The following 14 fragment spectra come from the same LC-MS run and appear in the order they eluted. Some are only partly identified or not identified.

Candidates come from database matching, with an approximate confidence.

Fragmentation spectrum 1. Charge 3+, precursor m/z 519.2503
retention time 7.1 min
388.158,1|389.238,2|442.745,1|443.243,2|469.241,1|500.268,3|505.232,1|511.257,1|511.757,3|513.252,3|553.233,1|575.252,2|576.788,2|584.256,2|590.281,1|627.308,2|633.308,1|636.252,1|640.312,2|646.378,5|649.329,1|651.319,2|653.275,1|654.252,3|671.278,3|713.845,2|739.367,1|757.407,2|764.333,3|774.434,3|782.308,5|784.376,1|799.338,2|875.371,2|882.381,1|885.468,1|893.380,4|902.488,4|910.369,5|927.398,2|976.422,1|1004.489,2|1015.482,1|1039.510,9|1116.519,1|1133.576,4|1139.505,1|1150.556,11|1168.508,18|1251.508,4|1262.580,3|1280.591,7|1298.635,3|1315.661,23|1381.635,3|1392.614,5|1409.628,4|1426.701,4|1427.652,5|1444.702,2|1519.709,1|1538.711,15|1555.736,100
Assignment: EEFE[Dehydrated]HQQKELEK (confidence 0.70) / EE[Dehydrated]FEHQQKELEK (confidence 0.15)
Same sequence; the site is what is uncertain.
Fragment matches (best match):
* 389.238 = y3
* 646.378 = y5
* 774.434 = y6
* 902.488 = y7
* 649.329 = y10++
* 1426.701 = y11
* 713.845 = y11++
* 654.252 = b5
* 782.308 = b6
* 910.369 = b7
* 584.256 = b9++
* 1280.591 = b10
* 1409.628 = b11
* 500.268 = y4-H2O
* 757.407 = y6-NH3
* 885.468 = y7-NH3
* 442.745 = y7-H2O++
* 443.243 = y7-NH3++
* 575.252 = b9-H2O++
* 1262.580 = b10-H2O
* 1392.614 = b11-NH3
* 1381.635 = a11
* 513.252 = precursor-H2O+++
* 1555.736 = precursor

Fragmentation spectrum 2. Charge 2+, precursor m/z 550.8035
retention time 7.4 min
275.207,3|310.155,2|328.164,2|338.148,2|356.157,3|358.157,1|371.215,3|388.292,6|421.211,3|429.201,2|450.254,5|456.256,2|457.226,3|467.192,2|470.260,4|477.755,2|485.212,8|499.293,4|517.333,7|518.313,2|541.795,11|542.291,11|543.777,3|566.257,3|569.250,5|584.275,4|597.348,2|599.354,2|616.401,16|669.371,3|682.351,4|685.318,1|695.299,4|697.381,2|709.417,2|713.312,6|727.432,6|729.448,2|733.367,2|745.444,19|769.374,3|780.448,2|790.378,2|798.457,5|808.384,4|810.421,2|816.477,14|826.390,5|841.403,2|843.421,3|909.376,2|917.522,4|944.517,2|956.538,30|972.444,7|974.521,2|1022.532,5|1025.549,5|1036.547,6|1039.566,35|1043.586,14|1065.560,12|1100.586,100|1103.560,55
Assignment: GSGT[Dehydrated]AEVELKK (confidence 0.60) / GS[Dehydrated]GTAEVELKK (confidence 0.25)
Same sequence; the site is what is uncertain.
Fragment matches (best match):
* 275.207 = y2
* 388.292 = y3
* 517.333 = y4
* 616.401 = y5
* 745.444 = y6
* 816.477 = y7
* 956.538 = y9
* 1043.586 = y10
* 356.157 = b5
* 584.275 = b7
* 713.312 = b8
* 826.390 = b9
* 477.755 = b10++
* 727.432 = y6-H2O
* 798.457 = y7-H2O
* 470.260 = y9-NH3++
* 1025.549 = y10-H2O
* 338.148 = b5-H2O
* 467.192 = b6-H2O
* 566.257 = b7-H2O
* 695.299 = b8-H2O
* 808.384 = b9-H2O
* 685.318 = a8
* 541.795 = precursor-H2O++
* 542.291 = precursor-NH3++
* 1100.586 = precursor

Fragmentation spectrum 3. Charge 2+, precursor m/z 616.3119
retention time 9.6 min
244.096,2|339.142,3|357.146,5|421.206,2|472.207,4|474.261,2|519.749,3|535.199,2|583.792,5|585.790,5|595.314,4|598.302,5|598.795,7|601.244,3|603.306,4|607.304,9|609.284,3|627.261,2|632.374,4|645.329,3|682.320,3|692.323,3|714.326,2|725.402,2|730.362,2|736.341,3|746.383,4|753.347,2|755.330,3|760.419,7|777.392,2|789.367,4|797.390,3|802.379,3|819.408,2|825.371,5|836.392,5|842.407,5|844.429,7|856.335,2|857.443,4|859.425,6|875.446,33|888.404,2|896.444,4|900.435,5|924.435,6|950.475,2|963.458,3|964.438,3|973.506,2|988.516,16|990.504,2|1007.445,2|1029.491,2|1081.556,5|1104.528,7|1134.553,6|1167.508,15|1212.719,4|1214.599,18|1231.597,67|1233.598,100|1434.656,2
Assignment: [Formyl]-SQLDEENLKK (confidence 0.40)
Fragment matches:
* 760.419 = y6
* 875.446 = y7
* 988.516 = y8
* 244.096 = b2
* 472.207 = b4
* 601.244 = b5
* 857.443 = y7-H2O
* 607.304 = precursor-H2O++

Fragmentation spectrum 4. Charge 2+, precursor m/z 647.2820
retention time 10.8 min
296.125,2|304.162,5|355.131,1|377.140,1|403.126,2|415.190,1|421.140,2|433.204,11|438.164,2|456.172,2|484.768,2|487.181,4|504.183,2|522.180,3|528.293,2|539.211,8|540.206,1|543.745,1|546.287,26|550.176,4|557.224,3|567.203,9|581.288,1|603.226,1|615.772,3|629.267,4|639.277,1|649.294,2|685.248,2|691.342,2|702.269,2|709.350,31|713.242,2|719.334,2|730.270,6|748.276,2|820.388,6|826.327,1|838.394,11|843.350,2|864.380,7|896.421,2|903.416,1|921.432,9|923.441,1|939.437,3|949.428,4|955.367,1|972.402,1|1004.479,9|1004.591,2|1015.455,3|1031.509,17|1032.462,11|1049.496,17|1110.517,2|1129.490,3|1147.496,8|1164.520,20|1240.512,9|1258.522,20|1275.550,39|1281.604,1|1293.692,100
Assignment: unknown

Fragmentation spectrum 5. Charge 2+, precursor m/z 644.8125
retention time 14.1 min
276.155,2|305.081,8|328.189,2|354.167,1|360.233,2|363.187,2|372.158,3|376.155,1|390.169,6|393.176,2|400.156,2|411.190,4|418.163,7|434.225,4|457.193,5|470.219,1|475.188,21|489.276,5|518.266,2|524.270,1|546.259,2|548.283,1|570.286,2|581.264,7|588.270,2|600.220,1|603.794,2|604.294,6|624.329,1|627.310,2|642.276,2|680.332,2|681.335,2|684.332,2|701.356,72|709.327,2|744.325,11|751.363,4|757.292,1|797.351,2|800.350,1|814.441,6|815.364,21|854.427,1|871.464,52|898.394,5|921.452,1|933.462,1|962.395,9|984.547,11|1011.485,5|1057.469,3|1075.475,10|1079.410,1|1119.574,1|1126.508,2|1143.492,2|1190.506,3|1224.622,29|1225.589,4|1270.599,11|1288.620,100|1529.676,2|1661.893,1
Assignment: [Formyl]-M[Oxidation]EIGLPDEKGR (confidence 0.80)
Fragment matches:
* 360.233 = y3
* 489.276 = y4
* 701.356 = y6
* 814.441 = y7
* 871.464 = y8
* 984.547 = y9
* 305.081 = b2
* 418.163 = b3
* 475.188 = b4
* 588.270 = b5
* 800.350 = b7
* 684.332 = y6-NH3
* 854.427 = y8-NH3
* 354.167 = b3-CH4SO
* 400.156 = b3-H2O
* 411.190 = b4-CH4SO
* 524.270 = b5-CH4SO
* 390.169 = a3
* 1288.620 = precursor

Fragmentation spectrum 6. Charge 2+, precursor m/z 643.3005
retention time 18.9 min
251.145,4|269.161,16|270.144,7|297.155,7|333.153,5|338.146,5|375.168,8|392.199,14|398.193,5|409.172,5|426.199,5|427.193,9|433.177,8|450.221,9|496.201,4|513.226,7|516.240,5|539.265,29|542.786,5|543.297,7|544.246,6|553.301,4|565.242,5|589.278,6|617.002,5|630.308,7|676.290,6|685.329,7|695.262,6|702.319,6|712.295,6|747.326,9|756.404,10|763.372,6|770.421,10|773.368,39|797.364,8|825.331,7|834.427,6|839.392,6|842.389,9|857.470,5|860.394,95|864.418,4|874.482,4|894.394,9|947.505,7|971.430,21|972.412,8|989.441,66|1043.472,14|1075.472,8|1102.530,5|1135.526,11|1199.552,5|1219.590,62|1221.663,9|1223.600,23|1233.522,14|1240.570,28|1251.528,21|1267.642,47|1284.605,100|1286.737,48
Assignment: NS[Dehydrated]LESYAFNMK (confidence 0.85)
Fragment matches:
* 392.199 = y3
* 539.265 = y4
* 773.368 = y6
* 860.394 = y7
* 989.441 = y8
* 1102.530 = y9
* 297.155 = b3
* 426.199 = b4
* 513.226 = b5
* 676.290 = b6
* 747.326 = b7
* 894.394 = b8
* 375.168 = y3-NH3
* 842.389 = y7-H2O
* 971.430 = y8-H2O
* 972.412 = y8-NH3
* 409.172 = b4-NH3
* 496.201 = b5-NH3
* 269.161 = a3
* 333.153 = internal AFN

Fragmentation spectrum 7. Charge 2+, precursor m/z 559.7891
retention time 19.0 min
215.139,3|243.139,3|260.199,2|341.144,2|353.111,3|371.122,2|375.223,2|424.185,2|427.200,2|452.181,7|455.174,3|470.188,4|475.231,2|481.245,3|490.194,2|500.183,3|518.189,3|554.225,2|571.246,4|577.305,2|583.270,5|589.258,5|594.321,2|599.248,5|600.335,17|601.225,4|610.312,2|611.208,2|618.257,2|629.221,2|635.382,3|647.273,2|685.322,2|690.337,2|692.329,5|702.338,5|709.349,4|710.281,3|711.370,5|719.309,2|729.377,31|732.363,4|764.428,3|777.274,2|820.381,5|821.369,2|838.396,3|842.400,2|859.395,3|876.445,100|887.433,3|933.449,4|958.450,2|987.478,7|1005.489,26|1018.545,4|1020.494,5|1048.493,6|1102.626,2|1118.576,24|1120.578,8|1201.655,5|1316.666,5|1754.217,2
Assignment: LEFED[Dehydrated]GSVLK (confidence 0.50) / LEFEDGS[Dehydrated]VLK (confidence 0.35)
Same sequence; the site is what is uncertain.
Fragment matches (best match):
* 260.199 = y2
* 600.335 = y6
* 729.377 = y7
* 876.445 = y8
* 1005.489 = y9
* 711.370 = y7-H2O
* 987.478 = y9-H2O
* 215.139 = a2
* 1118.576 = precursor
* 341.144 = internal D[Dehydrated]GSV
* 371.122 = internal ED[Dehydrated]GS

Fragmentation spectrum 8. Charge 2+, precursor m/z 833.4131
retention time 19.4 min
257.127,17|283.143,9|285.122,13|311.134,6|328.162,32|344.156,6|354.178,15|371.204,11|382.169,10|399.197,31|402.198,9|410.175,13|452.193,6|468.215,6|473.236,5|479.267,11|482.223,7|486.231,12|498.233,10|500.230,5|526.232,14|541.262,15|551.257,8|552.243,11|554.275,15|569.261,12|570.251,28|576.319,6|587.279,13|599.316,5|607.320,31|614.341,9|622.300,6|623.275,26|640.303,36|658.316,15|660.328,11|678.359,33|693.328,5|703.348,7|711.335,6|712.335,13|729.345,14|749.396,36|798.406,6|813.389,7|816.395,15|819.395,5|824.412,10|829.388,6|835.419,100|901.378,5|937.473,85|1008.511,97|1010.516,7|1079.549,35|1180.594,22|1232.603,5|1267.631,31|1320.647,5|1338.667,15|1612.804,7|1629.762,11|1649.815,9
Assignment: AANAASTAATSAAQNAFK (confidence 0.99)
Fragment matches:
* 479.267 = y4
* 607.320 = y5
* 678.359 = y6
* 749.396 = y7
* 937.473 = y9
* 1008.511 = y10
* 1079.549 = y11
* 1180.594 = y12
* 1267.631 = y13
* 1338.667 = y14
* 257.127 = b3
* 328.162 = b4
* 399.197 = b5
* 486.231 = b6
* 587.279 = b7
* 658.316 = b8
* 729.345 = b9
* 819.395 = y8-NH3
* 1320.647 = y14-H2O
* 311.134 = b4-NH3
* 382.169 = b5-NH3
* 468.215 = b6-H2O
* 570.251 = b7-NH3
* 640.303 = b8-H2O
* 711.335 = b9-H2O
* 712.335 = b9-NH3
* 371.204 = a5
* 824.412 = precursor-H2O++
* 344.156 = internal NAAS

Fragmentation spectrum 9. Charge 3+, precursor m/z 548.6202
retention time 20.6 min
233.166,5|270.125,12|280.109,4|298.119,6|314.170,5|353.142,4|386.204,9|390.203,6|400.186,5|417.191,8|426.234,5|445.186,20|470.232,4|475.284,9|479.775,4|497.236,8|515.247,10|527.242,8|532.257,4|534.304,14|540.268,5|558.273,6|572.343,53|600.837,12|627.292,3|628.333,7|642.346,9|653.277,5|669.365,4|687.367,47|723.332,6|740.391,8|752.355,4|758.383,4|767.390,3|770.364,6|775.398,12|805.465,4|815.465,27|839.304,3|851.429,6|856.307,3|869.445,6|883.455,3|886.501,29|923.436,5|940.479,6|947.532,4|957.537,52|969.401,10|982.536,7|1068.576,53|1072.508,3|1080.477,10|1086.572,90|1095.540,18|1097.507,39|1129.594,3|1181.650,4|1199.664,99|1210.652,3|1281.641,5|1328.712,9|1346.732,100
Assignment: [Glu->pyro-Glu]-EWFLEAAKDPSAVAK (confidence 0.60)
Fragment matches:
* 475.284 = y5
* 572.343 = y6
* 687.367 = y7
* 815.465 = y8
* 886.501 = y9
* 957.537 = y10
* 1086.572 = y11
* 1199.664 = y12
* 1346.732 = y13
* 298.119 = b2
* 445.186 = b3
* 558.273 = b4
* 1072.508 = b9
* 669.365 = y7-H2O
* 1068.576 = y11-H2O
* 1181.650 = y12-H2O
* 1328.712 = y13-H2O
* 280.109 = b2-H2O
* 540.268 = b4-H2O
* 270.125 = a2
* 417.191 = a3
* 314.170 = internal LEA
* 386.204 = internal AAKD
* 390.203 = internal FLE
* 426.234 = internal PSAVA

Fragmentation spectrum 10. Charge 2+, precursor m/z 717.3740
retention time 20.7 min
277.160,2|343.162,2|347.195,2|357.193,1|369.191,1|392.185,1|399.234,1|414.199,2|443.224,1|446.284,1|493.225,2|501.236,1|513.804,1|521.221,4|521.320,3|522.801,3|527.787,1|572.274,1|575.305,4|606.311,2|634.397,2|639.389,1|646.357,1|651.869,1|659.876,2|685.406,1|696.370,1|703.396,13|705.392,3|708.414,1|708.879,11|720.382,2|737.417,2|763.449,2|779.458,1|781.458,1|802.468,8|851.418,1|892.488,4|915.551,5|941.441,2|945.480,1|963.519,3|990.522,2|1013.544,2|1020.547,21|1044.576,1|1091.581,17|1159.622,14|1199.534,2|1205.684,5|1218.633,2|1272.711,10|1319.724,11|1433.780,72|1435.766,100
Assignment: NN[Deamidated]LAGAEELFARK (confidence 0.65) / N[Deamidated]NLAGAEELFARK (confidence 0.30)
Same sequence; the site is what is uncertain.
Fragment matches (best match):
* 521.320 = y4
* 634.397 = y5
* 763.449 = y6
* 892.488 = y7
* 963.519 = y8
* 1020.547 = y9
* 1091.581 = y10
* 343.162 = b3
* 414.199 = b4

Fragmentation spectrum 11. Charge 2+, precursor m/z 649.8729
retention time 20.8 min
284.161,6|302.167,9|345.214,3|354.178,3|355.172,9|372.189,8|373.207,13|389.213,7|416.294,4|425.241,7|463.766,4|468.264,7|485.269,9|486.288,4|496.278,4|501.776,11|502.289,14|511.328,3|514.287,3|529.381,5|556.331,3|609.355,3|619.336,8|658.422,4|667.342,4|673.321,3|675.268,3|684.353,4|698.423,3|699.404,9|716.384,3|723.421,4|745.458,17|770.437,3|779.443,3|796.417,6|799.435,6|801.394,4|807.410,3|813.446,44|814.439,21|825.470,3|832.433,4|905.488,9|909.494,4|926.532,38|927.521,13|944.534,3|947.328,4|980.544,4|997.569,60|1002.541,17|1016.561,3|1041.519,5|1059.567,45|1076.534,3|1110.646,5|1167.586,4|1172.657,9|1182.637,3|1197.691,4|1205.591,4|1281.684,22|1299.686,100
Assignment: TSIAIDT[Dehydrated]IINQK (confidence 0.50) / TSIAID[Dehydrated]TIINQK (confidence 0.35)
Same sequence; the site is what is uncertain.
Fragment matches (best match):
* 389.213 = y3
* 502.289 = y4
* 698.423 = y6
* 813.446 = y7
* 926.532 = y8
* 463.766 = y8++
* 997.569 = y9
* 1110.646 = y10
* 1197.691 = y11
* 302.167 = b3
* 373.207 = b4
* 486.288 = b5
* 684.353 = b7
* 372.189 = y3-NH3
* 485.269 = y4-NH3
* 796.417 = y7-NH3
* 909.494 = y8-NH3
* 980.544 = y9-NH3
* 284.161 = b3-H2O
* 779.443 = b8-H2O
* 345.214 = a4
* 425.241 = internal IDT[Dehydrated]I

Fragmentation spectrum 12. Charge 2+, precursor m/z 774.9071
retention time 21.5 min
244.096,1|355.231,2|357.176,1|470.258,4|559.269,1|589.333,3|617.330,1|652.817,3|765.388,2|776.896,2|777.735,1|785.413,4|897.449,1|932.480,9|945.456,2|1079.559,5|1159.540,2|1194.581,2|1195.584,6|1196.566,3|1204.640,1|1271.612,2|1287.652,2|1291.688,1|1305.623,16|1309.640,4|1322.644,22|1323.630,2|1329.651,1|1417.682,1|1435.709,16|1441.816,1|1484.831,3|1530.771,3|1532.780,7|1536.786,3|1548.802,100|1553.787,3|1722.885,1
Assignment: LLQDFFNGKELN[Ammonia-loss]K (confidence 0.35) / LLQDFFN[Ammonia-loss]GKELNK (confidence 0.30)
Same sequence; the site is what is uncertain.
Fragment matches (best match):
* 785.413 = y7
* 932.480 = y8
* 1079.559 = y9
* 1194.581 = y10
* 1322.644 = y11
* 1435.709 = y12
* 355.231 = b3
* 470.258 = b4
* 617.330 = b5
* 1305.623 = y11-NH3
* 652.817 = y11-H2O++
* 1287.652 = b11-H2O
* 589.333 = a5
* 1548.802 = precursor
* 357.176 = internal LQD

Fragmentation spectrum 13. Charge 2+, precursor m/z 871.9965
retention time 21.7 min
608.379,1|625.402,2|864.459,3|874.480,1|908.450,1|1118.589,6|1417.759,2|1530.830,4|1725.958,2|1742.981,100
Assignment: LVINGKPITIFQERD (confidence 0.90)
Fragment matches:
* 908.450 = y7
* 1118.589 = y9
* 1417.759 = y12
* 1530.830 = y13
* 625.402 = b6
* 608.379 = b6-NH3
* 1742.981 = precursor

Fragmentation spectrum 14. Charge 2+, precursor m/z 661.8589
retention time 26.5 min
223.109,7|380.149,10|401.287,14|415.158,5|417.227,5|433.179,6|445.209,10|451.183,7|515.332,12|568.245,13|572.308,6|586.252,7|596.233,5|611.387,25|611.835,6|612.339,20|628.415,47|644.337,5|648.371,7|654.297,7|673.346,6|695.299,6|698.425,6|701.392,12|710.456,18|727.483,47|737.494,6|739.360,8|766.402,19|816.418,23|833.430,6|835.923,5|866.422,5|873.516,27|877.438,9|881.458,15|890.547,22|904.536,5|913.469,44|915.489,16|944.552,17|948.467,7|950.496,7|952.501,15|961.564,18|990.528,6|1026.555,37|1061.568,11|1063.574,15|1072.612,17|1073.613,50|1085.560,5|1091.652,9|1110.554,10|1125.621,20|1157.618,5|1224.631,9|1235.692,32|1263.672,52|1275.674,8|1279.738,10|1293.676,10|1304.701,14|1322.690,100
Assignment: SYE[Dehydrated]AYVLNIIR (confidence 0.60) / S[Dehydrated]YEAYVLNIIR (confidence 0.25)
Same sequence; the site is what is uncertain.
Fragment matches (best match):
* 401.287 = y3
* 515.332 = y4
* 628.415 = y5
* 727.483 = y6
* 890.547 = y7
* 961.564 = y8
* 1072.612 = y9
* 1235.692 = y10
* 433.179 = b4
* 596.233 = b5
* 695.299 = b6
* 611.387 = y5-NH3
* 710.456 = y6-NH3
* 873.516 = y7-NH3
* 944.552 = y8-NH3
* 415.158 = b4-H2O
* 223.109 = a2
* 445.209 = internal E[Dehydrated]AYV

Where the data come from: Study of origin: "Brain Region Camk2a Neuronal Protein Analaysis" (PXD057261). The sample comes from Mus musculus. The sample: extract: BONCAT-labelled protein enrichment (DBCO beads). Digestion of the proteins employed trypsin. The instrument was timsTOF Pro.